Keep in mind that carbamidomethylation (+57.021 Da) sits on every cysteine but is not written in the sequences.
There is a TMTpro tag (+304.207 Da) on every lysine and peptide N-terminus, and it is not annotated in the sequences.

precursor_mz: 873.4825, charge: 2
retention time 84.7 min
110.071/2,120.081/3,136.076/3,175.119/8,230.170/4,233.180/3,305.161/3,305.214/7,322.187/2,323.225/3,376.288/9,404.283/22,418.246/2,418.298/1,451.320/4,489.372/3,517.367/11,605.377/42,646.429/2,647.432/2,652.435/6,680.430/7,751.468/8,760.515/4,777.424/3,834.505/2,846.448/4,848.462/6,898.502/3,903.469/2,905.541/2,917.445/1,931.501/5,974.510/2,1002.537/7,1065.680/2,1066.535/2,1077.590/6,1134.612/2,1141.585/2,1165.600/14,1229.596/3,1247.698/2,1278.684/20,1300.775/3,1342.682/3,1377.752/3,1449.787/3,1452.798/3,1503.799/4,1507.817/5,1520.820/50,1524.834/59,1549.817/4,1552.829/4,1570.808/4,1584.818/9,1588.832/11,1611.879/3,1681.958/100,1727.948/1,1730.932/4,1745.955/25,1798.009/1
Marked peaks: {"y1": 175.119, "y2": 322.187, "y5": 605.377, "y7": 777.424, "y8": 848.462, "y10": 1066.535, "y11": 1229.596, "y12": 1342.682, "b1": 404.283, "b2": 517.367, "b3": 680.430, "b4": 751.468, "b5": 898.502, "b8": 1141.585, "y2-NH3": 305.161, "y3-NH3": 418.246, "y9-CH4SO": 931.501, "y10-CH4SO": 1002.537, "y11-CH4SO": 1165.600, "y12-CH4SO": 1278.684, "b5-CH4SO": 834.505, "b6-CH4SO": 905.541, "b8-CH4SO": 1077.590, "b9-CH4SO": 1134.612, "b10-CH4SO": 1247.698, "a1": 376.288, "a2": 489.372, "a3": 652.435, "p": 1745.955, "F immonium": 120.081, "Y immonium": 136.076, "intact tag": 305.214}
Possible sequences: {"VIYAM(ox)AGDGLLFR": "firm"}
Theoretical neutral mass: 1744.9507 Da
Share of listed intensity explained: 45%
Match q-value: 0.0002
Protein match: Solute carrier family 7, member 14 (Slc7a14, D3ZSU3)
Taxon: Rattus norvegicus
Neutral mass: 1744.950 Da

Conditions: The material is from Rattus norvegicus. Digestion of the proteins employed trypsin. Instrument | Q Exactive HF.